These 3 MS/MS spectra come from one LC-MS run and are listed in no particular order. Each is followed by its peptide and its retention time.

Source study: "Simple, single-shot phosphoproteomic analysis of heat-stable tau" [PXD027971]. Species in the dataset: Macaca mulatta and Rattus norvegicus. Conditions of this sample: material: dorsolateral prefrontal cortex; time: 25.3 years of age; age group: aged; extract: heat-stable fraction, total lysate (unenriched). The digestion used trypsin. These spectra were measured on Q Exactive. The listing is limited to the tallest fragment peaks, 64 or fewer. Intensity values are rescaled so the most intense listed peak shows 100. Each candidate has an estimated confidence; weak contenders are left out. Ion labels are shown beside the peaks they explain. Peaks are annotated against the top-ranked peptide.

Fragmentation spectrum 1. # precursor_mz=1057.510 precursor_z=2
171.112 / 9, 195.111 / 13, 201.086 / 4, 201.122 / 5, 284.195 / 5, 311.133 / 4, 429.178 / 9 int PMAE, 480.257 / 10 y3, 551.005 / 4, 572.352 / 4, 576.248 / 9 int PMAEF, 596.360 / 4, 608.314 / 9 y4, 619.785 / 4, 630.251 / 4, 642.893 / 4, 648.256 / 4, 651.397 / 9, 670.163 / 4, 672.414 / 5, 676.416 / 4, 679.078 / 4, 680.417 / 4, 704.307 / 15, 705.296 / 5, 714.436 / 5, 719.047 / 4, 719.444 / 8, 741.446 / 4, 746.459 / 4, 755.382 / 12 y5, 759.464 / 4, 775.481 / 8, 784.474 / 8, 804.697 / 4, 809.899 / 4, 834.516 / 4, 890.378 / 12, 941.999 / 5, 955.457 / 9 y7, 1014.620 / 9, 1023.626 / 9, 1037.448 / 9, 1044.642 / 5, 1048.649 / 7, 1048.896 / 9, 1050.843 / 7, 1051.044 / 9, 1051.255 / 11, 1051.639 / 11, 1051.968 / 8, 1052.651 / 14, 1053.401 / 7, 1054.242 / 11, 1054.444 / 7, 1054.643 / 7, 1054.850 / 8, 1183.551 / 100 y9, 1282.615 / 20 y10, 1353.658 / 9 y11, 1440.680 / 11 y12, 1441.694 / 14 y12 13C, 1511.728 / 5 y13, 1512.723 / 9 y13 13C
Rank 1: ILSC(cam)EASAVPMAEFQWFK
Assignment confidence: 99%
tR = 162.7 min

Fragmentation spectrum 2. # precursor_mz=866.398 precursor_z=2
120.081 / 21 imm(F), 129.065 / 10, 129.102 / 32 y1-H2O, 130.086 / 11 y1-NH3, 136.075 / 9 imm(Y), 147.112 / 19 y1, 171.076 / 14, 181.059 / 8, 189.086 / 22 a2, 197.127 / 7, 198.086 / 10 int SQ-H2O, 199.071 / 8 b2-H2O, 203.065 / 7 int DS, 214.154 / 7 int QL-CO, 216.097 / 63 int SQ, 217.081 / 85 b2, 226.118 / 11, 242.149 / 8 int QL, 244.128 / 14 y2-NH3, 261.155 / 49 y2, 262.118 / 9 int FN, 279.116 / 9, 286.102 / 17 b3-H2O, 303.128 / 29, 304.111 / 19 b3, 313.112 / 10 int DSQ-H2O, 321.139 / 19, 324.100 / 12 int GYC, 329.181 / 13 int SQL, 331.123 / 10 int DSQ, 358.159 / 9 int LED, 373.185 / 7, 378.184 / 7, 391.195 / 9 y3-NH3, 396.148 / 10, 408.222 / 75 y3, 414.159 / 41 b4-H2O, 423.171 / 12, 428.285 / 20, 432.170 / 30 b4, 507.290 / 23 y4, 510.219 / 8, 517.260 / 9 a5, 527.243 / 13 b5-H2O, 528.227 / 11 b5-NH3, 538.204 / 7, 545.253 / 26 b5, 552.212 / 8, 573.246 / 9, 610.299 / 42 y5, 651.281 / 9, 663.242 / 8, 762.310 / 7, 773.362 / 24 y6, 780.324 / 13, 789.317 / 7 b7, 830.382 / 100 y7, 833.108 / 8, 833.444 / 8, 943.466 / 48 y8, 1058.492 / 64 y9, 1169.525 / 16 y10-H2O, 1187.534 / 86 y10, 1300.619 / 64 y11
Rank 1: TDSQLEDLGYCVFNK
Assignment confidence: 99%
tR = 139.6 min

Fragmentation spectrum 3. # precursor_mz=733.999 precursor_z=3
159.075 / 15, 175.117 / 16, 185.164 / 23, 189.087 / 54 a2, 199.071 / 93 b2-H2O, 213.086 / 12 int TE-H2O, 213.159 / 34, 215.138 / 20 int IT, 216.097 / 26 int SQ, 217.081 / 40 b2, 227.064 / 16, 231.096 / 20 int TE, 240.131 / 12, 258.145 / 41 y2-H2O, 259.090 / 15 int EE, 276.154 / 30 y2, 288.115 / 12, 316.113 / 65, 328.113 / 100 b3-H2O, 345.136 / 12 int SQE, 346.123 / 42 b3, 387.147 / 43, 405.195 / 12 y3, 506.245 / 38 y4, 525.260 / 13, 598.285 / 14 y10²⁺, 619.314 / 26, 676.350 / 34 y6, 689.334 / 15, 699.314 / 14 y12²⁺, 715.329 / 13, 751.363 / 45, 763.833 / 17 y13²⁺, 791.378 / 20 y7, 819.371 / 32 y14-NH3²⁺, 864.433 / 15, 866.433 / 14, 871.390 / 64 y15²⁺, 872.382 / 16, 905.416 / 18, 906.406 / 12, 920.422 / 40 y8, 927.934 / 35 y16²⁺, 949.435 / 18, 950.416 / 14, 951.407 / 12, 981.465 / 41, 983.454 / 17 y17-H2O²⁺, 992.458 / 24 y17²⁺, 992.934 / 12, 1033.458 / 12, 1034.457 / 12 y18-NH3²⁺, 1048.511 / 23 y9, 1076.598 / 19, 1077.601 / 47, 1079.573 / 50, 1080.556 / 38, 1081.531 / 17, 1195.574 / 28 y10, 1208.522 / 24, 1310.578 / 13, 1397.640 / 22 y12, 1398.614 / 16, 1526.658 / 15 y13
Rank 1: DTELSQESDFKEN(deam)GITEEK
Assignment confidence: 99%
tR = 81.5 min